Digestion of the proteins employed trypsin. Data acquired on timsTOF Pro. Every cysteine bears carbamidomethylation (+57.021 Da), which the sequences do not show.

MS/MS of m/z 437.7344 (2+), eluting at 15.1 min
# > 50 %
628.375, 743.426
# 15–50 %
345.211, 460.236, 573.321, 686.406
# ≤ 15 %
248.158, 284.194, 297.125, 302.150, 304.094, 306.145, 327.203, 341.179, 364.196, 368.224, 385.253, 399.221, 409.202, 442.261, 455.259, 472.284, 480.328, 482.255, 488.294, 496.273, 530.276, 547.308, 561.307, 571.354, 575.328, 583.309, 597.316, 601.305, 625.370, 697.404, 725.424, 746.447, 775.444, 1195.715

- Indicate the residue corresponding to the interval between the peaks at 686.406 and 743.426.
  Taking the difference yields 57.020, in agreement with glycine (G), residue mass 57.021.

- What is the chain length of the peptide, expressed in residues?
  Residue count: 8.

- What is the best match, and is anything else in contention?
  MGILDPTK
ID confidence: 99%

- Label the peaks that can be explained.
  248.158: y2, 284.194: GIL internal, 302.150: b3, 327.203: y3-H2O, 345.211: y3, 399.221: GILD internal, 460.236: y4, 573.321: y5, 686.406: y6, 725.424: y7-H2O, 743.426: y7

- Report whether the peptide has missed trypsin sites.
  No, none.